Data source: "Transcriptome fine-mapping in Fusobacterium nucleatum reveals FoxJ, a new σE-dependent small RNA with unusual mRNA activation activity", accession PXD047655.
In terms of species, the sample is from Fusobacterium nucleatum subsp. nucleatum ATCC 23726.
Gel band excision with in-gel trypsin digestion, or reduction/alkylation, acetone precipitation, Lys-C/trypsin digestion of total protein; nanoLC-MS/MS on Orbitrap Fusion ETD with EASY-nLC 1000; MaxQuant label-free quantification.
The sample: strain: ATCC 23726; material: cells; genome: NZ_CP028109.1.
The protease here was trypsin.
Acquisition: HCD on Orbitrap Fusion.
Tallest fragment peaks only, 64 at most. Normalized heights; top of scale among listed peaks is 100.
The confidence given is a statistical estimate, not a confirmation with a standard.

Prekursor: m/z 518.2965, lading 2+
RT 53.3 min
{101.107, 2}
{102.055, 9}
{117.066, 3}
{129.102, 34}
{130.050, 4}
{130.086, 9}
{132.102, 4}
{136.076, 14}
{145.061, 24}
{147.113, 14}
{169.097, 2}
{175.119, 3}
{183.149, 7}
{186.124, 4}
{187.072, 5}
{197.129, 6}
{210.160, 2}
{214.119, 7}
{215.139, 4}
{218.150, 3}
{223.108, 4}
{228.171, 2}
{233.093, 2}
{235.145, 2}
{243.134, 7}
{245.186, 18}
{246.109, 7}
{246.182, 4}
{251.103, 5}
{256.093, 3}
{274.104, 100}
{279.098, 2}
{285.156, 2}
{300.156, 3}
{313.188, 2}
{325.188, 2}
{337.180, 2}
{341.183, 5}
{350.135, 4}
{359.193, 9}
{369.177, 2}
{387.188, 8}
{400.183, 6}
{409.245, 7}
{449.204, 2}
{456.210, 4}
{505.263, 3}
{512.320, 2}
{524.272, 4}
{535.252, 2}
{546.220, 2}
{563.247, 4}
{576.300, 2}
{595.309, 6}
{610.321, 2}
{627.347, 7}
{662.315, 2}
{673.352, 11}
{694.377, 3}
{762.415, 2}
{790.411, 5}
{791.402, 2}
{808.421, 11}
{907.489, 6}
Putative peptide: KVNVADYVK, probability 99%
PTMs: none | Elemental formula: C47H78N12O14 | Mass error: +2.3 ppm | Backbone bonds with an ion: 8 of 8 | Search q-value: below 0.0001 | Protein: 4-hydroxy-3-methylbut-2-enyl diphosphate reductase (ispH, Q8RI52) | Position in protein: 600-608 | Protein's organism: Fusobacterium nucleatum | Neutral mass: 1034.578 Da | Stretches of unproven order: none
Interpreted peaks: a1 at 101.107, y1-H2O at 129.102, y1-NH3 at 130.086, immonium Y at 136.076, y1 at 147.113, b2-H2O at 210.160, b2 at 228.171, y2 at 246.182, int. NVA at 285.156, int. VNV at 313.188, b3-NH3 at 325.188, int. ADY at 350.135, int. NVAD at 400.183, y3 at 409.245, int. VADY at 449.204, b5 at 512.320, y4 at 524.272, y5 at 595.309, b6-NH3 at 610.321, b6 at 627.347, y6 at 694.377, a7 at 762.415, b7 at 790.411, y7 at 808.421, y8 at 907.489